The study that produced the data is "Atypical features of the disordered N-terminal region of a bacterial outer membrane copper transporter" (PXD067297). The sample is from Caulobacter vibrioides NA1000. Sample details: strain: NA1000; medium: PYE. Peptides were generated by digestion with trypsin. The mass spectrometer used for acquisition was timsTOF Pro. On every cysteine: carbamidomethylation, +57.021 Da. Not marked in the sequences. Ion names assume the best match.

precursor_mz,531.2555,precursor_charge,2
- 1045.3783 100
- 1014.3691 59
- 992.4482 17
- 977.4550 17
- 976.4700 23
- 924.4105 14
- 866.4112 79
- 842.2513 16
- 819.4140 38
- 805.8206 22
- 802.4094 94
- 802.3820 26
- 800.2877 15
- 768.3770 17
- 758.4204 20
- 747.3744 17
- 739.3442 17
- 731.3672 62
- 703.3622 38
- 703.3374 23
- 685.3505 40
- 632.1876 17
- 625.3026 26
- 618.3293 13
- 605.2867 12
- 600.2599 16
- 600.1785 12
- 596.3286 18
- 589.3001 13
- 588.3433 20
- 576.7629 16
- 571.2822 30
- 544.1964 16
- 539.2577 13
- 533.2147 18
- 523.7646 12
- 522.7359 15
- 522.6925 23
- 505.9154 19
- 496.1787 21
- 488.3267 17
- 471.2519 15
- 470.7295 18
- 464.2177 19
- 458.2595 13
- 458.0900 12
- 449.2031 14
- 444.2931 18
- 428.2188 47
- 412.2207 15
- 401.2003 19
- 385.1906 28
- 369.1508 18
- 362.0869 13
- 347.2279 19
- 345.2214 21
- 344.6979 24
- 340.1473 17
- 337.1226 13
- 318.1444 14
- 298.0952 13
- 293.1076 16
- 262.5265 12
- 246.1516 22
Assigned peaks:
802.41  y8+
731.37  y7+
246.15  y2+
345.22  y3+
522.74  precursor-NH3++
Best hit: MQADAAEVAR
P(correct): 45%
Lower-ranked matches: n/a
Precursor neutral mass: 1060.496 Da